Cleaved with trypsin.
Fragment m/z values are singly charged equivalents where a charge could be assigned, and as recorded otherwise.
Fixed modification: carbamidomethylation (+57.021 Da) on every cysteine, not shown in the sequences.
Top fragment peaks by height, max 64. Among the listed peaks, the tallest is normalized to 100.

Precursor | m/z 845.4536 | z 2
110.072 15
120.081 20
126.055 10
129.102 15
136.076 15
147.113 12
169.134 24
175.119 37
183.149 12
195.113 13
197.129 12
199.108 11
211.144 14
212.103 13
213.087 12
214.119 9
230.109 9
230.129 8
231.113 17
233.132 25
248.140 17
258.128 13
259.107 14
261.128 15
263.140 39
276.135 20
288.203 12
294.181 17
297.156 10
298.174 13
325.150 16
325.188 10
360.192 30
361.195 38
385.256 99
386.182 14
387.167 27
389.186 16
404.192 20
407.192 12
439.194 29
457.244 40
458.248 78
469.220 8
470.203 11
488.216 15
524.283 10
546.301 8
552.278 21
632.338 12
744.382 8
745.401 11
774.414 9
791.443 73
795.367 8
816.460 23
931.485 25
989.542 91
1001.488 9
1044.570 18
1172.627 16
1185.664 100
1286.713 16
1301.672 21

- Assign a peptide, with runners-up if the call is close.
  QFQTPVPTPPPDPIR (0.99)

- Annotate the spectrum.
  imm F = 120.081, internal PV-CO = 169.134, y1 = 175.119, internal PI-CO = 183.149, internal PP = 195.113, internal PV = 197.129, internal TP = 199.108, internal PI = 211.144, internal PD = 213.087, a2 = 248.140, b2-NH3 = 259.107, b2 = 276.135, y2 = 288.203, internal PVP = 294.181, internal TPV = 298.174, y3 = 385.256, b3-H2O = 386.182, b3-NH3 = 387.167, b3 = 404.192, internal PPPD = 407.192, b4-NH3 = 488.216, y7-NH3 = 774.414, y7 = 791.443, y9 = 989.542, y11 = 1185.664, y12 = 1286.713

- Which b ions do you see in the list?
  b2 and b3.

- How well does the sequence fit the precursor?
  m/z calculated: 845.4516. Resulting error: +2.4 ppm.